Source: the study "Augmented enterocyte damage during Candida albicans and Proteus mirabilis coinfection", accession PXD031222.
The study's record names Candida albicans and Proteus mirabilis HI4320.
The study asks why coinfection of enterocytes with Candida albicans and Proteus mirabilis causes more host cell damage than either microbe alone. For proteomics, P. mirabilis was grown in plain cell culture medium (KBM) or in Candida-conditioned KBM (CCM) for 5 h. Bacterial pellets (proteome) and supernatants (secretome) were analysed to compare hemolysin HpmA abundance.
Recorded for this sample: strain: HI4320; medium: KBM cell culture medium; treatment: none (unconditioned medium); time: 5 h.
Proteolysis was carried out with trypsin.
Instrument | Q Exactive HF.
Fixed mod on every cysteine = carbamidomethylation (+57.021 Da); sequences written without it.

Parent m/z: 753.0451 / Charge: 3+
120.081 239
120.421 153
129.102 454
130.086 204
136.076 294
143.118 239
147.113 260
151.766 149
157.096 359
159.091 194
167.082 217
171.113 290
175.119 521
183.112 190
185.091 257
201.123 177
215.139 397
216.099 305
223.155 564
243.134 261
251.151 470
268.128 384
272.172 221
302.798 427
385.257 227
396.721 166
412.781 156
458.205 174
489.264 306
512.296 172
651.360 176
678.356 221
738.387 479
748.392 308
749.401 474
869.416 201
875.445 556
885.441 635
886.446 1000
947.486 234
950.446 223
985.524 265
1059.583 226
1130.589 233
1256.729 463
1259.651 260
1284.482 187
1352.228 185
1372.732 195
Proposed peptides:
1. GAPSTNEEVLEALAHSHELPR (0.99)
Mass error: -0.0 ppm
Protein: DNA polymerase I (polA, B4EZ66)
Observed mass: 2256.113 Da
Fragment matches:
| m/z | ion |
|---|---|
| 175.119 | y1 |
| 272.172 | y2 |
| 385.257 | y3 |
| 651.360 | y5 |
| 738.387 | y6 |
| 875.445 | y7 |
| 1059.583 | y9 |
| 1130.589 | y10 |
| 1259.651 | y11 |
| 1372.732 | y12 |
| 678.356 | y12-NH3++ |